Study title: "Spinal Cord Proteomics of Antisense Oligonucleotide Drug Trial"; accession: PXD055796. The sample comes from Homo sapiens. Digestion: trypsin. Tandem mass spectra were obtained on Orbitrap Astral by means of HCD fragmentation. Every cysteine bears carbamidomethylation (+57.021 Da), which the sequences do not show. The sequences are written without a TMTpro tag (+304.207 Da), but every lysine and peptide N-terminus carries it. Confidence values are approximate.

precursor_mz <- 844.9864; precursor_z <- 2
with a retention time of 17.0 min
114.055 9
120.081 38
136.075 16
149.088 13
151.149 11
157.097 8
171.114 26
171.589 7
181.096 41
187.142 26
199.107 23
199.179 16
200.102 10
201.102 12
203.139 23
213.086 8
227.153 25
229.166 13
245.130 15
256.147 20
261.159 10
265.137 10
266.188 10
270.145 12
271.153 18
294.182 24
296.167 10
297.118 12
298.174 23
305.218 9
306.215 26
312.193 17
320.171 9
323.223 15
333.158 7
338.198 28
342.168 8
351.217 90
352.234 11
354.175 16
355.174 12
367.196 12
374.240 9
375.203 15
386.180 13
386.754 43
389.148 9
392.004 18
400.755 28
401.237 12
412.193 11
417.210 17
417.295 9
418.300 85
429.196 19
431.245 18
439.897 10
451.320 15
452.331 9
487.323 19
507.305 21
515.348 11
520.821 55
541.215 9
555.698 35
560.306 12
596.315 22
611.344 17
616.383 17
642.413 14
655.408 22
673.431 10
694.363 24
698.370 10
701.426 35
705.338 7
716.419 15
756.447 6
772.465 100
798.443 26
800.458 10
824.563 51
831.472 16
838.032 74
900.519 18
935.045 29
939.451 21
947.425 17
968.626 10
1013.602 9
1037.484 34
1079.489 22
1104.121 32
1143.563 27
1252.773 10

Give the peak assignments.
F immonium at 120.08, y2 at 203.14, y4 at 401.24, b1 at 418.30, b2 at 515.35, a3 at 673.43, b3 at 701.43, b4 at 772.47, b5 at 900.52, b6 at 1013.60

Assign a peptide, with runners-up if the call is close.
LPWAQLFQPTIA, secure

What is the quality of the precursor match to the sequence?
The calculated m/z comes out at 844.9884, for an error of -2.3 ppm.

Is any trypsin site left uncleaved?
Zero.

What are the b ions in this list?
b1, b2, b3, b4, b5 and b6.

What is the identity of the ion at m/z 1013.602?
At m/z 1013.602 the ion is b6, which denotes the first 6 residues (LPWAQL), charge 1+.